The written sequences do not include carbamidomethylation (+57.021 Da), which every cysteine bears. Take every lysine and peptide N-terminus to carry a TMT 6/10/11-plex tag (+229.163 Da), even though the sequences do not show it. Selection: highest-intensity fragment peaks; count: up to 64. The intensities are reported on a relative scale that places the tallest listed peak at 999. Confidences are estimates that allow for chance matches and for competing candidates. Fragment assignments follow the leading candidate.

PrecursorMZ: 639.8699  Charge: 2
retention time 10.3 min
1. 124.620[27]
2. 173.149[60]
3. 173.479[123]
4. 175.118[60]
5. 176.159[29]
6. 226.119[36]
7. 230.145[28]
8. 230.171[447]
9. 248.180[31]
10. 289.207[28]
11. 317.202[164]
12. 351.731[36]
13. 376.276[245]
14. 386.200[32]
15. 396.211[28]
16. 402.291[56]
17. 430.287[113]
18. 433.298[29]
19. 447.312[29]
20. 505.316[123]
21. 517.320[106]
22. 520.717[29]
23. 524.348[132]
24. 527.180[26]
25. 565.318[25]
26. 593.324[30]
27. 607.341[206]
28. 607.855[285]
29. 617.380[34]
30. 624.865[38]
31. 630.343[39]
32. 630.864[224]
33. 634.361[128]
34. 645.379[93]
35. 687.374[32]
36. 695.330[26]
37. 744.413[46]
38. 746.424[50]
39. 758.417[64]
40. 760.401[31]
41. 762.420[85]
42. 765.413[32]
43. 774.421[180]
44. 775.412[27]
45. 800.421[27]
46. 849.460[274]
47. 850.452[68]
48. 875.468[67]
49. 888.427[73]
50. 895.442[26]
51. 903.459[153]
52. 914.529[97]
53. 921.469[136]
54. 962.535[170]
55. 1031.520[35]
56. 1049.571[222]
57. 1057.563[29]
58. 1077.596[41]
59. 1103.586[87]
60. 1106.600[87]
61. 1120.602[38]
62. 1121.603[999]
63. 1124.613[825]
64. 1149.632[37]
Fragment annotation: 376.276 (y1 +K), 505.316 (y2 +E), 634.361 (y3 +E), 762.420 (y4 +Q), 849.460 (y5 +S), 962.535 (y6 +L), 317.202 (b1 +S), 430.287 (b2 +L), 517.320 (b3 +S), 645.379 (b4 +Q), 774.421 (b5 +E), 903.459 (b6 +E), 744.413 (y4-H2O), 289.207 (a1), 402.291 (a2), 617.380 (a4), 746.424 (a5), 875.468 (a6), 630.864 (p-H2O(2+)), 230.171 (whole tag)
Best match: SLSQEEK
Probability: 99%
Formula: C49[13C]8H97N11[15N]2O19 | Share of listed intensity explained: 39% | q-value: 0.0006

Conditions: The sample originates from Chlamydomonas reinhardtii. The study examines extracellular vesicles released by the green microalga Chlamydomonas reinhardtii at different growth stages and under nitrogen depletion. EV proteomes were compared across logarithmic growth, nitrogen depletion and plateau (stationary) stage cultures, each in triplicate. Sample conditions: material: extracellular vesicles from culture medium. Digested with trypsin. The instrument in this experiment was Orbitrap Fusion; ions were fragmented by HCD.